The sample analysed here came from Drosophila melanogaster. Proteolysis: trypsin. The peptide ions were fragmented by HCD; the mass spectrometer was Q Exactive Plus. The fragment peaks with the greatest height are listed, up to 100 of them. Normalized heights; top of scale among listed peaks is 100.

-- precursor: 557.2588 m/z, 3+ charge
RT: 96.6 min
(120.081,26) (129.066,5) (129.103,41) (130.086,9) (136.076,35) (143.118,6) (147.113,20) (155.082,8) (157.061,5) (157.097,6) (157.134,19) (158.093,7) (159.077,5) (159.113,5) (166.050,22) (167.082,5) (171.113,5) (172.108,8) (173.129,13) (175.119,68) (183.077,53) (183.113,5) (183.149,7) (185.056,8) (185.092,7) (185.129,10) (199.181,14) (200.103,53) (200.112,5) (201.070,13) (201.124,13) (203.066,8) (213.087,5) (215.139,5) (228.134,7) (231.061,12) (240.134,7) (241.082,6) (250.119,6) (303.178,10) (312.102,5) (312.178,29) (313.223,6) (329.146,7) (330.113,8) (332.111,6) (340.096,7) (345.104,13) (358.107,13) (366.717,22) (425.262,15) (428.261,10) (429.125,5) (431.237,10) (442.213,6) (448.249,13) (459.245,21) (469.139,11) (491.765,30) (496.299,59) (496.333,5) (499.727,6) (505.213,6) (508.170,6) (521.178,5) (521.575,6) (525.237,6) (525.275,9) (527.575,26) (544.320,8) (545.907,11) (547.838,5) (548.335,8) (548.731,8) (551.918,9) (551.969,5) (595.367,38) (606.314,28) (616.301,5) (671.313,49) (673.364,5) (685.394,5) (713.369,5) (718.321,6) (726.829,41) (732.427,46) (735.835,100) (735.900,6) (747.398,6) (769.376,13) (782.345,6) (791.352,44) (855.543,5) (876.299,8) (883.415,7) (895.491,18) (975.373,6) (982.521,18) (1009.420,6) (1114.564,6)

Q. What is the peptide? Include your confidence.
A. AQEC(+125.05)MSYHVALHR 0.99

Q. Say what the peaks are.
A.
136.076,Y immonium
143.118,int(VA-CO)
157.134,int(AL-CO)
158.093,y1-NH3+
171.113,int(VA)
172.108,a2+
175.119,y1+
183.077,b2-NH3+
185.129,int(AL)
200.103,b2+
312.178,y2+
329.146,b3+
330.113,int(EC(+125.05)-CO)
340.096,int(EC(+125.05)-H2O)
358.107,int(EC(+125.05))
366.717,y6++
425.262,y3+
448.249,y7++
491.765,y8++
496.299,y4+
595.367,y5+
671.313,y10++
726.829,y11-H2O++
732.427,y6+
735.835,y11++
791.352,y12-NH3++
895.491,y7+
982.521,y8+

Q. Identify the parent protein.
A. Uncharacterized protein, isoform A (Dmel\CG10555, Q9W3G1), residues 171 to 183 (other genes whose proteins hold it: 1).

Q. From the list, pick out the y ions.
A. y1, y2, y3, y4, y5, y6, y7, y8, y10 and y11.

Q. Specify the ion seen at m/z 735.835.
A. m/z 735.835: y11++, the last 11 residues (ECMSYHVALHR), charge 2+.